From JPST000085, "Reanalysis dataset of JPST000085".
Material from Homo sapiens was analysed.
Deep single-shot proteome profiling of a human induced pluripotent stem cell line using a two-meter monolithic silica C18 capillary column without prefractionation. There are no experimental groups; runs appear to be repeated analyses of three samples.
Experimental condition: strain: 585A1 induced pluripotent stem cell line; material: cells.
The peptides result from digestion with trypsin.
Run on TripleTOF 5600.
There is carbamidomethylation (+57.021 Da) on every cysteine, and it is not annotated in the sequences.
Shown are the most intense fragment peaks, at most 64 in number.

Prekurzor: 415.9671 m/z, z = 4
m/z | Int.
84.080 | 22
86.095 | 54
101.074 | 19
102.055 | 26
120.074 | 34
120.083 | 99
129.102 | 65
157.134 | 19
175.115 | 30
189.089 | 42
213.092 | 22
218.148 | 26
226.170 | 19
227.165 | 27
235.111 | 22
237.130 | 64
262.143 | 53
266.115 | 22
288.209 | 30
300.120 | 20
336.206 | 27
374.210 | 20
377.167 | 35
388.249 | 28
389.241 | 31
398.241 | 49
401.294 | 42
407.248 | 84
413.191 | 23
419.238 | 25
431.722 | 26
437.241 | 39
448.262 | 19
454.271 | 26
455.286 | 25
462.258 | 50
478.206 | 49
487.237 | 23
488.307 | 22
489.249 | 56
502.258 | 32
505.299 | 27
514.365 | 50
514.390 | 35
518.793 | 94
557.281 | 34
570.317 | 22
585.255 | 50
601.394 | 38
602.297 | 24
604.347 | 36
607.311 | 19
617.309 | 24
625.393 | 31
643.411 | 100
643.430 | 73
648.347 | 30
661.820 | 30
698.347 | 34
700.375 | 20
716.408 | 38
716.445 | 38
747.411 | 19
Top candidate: LPKPSRDELFTDDK - 0.90
Monoisotopic mass: 1659.8468 Da
Precursor mass error: -4.5 ppm
Share of listed intensity explained: 28%
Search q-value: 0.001
Neutral mass: 1659.839 Da
Interpreted peaks:
ion	m/z
imm(K-NH3)	84.08
imm(L/I)	86.10
imm(E)	102.06
imm(F)	120.08
y1-H2O	129.10
y3^2+	189.09
y2	262.14
y3	377.17
b8^2+	462.26
y4	478.21
b9^2+	518.79
y11^2+	661.82
b12^2+	700.38